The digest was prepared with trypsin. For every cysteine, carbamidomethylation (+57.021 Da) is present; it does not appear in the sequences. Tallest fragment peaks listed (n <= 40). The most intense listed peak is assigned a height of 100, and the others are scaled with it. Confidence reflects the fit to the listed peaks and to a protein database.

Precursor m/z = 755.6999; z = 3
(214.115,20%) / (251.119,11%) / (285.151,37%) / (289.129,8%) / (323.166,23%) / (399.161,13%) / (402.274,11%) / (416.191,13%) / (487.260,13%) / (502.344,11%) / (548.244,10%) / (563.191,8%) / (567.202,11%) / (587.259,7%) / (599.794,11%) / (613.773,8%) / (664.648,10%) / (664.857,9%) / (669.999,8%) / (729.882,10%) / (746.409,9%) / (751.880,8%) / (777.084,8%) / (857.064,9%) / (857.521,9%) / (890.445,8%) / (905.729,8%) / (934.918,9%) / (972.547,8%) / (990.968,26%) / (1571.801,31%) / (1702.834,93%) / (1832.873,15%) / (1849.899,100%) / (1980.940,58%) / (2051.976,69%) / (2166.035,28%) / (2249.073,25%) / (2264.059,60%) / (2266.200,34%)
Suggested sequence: VNAMFMNELNEDLQDVKVR (99%)
Modified residues: none
Molecular formula: C96H157N27O32S2
Monoisotopic mass: 2264.0929 Da
Intensity explained: 64%
Observed mass: 2264.078 Da
Fragment annotation: 214.115: b2+; 285.151: b3+; 399.161: b4-NH3+; 402.274: y3+; 416.191: b4+; 599.794: y10-NH3++; 664.857: y11++; 857.521: y7+; 972.547: y8+; 990.968: y16++; 1571.801: y13+; 1702.834: y14+; 1832.873: y15-NH3+; 1849.899: y15+; 1980.940: y16+; 2051.976: y17+; 2166.035: y18+